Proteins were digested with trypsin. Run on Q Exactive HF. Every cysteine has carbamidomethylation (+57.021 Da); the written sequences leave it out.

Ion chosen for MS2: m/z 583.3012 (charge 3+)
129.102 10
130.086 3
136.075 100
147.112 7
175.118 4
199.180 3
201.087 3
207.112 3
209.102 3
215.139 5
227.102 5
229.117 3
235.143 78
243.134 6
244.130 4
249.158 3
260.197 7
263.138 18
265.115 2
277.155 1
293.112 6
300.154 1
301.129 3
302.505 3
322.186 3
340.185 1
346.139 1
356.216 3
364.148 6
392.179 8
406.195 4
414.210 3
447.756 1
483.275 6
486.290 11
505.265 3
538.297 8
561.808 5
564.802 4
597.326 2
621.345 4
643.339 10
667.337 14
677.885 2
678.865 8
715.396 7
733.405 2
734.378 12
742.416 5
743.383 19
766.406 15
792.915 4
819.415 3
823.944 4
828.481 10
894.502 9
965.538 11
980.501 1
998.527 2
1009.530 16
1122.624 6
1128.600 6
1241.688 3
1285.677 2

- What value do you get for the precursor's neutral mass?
  A neutral mass of 1746.882 Da follows from (m/z − 1.00728) × 3.

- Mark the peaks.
  175.12 y1
538.30 y4
667.34 y5
766.41 y6
894.50 y7
447.76 y7++
1009.53 y8
505.27 y8++
1122.62 y9
561.81 y9++
1285.68 y10
643.34 y10++
678.87 y11++
743.38 y12++
792.92 y13++
263.14 b2
392.18 b3
734.38 y12-H2O++
235.14 a2
201.09 internal EA
229.12 internal VE
244.13 internal DK
249.16 internal YL-CO
277.16 internal YL
300.15 internal VEA
346.14 internal EAY-H2O
364.15 internal EAY
136.08 immonium Y

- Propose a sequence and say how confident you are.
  {"YVEAYLDKVESLYR": "99%"}
Likely interfering peptide: VYEILYHLTQPEIK (3+, m/z 582.65): y1 147.11, y2 260.20, y4 486.29, y6 715.40, y7 828.48, y8 965.54, y9 1128.60, y10 1241.69